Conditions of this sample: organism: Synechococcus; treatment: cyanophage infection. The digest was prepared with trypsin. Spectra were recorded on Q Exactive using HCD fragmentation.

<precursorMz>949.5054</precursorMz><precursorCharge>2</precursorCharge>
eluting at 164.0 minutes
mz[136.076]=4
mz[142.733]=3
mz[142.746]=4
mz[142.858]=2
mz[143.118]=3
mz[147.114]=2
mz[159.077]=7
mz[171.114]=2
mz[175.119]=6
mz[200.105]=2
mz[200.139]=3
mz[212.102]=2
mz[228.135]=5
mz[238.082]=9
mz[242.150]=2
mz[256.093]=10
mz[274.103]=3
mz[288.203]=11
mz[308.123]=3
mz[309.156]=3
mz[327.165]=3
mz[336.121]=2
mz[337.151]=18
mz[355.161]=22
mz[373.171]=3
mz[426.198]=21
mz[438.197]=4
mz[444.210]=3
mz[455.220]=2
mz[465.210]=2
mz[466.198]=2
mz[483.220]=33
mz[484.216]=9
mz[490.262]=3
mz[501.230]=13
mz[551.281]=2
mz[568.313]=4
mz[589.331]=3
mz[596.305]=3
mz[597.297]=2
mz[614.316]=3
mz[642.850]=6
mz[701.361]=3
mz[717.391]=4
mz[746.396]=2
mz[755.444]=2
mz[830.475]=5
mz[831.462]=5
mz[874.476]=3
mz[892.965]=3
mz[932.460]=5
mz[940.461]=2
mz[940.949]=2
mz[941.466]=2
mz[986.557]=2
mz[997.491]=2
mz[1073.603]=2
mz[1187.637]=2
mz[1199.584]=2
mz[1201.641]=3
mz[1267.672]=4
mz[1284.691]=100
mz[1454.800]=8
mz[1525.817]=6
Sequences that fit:
* [+57.0215]-ESVAGIPNSGVIQVSDLR - about even, 40%
* E[+57.0215]SVAGIPNSGVIQVSDLR - less likely, 30%
Precursor neutral mass: 1896.996 Da
Marked peaks, taking the likeliest candidate:
mz[136.076]=4 = ?
mz[142.733]=3 = ?
mz[142.746]=4 = ?
mz[142.858]=2 = ?
mz[143.118]=3 = int. VA-CO
mz[147.114]=2 = ?
mz[159.077]=7 = a1
mz[171.114]=2 = int. VA
mz[175.119]=6 = y1
mz[200.105]=2 = ?
mz[200.139]=3 = int. QV-CO
mz[212.102]=2 = int. PN
mz[228.135]=5 = int. QV
mz[238.082]=9 = ?
mz[242.150]=2 = int. IQ
mz[256.093]=10 = b2-H2O
mz[274.103]=3 = b2
mz[288.203]=11 = y2
mz[308.123]=3 = ?
mz[309.156]=3 = ?
mz[327.165]=3 = ?
mz[336.121]=2 = ?
mz[337.151]=18 = ?
mz[355.161]=22 = b3-H2O
mz[373.171]=3 = b3
mz[426.198]=21 = b4-H2O
mz[438.197]=4 = ?
mz[444.210]=3 = b4
mz[455.220]=2 = ?
mz[465.210]=2 = ?
mz[466.198]=2 = ?
mz[483.220]=33 = b5-H2O
mz[484.216]=9 = ?
mz[490.262]=3 = y4
mz[501.230]=13 = b5
mz[551.281]=2 = ?
mz[568.313]=4 = int. PNSGVI
mz[589.331]=3 = y5
mz[596.305]=3 = b6-H2O
mz[597.297]=2 = ?
mz[614.316]=3 = b6
mz[642.850]=6 = y12²⁺
mz[701.361]=3 = ?
mz[717.391]=4 = y6
mz[746.396]=2 = ?
mz[755.444]=2 = ?
mz[830.475]=5 = y7
mz[831.462]=5 = ?
mz[874.476]=3 = ?
mz[892.965]=3 = ?
mz[932.460]=5 = ?
mz[940.461]=2 = ?
mz[940.949]=2 = ?
mz[941.466]=2 = ?
mz[986.557]=2 = y9
mz[997.491]=2 = ?
mz[1073.603]=2 = y10
mz[1187.637]=2 = y11
mz[1199.584]=2 = ?
mz[1201.641]=3 = ?
mz[1267.672]=4 = y12-NH3
mz[1284.691]=100 = y12
mz[1454.800]=8 = y14
mz[1525.817]=6 = ?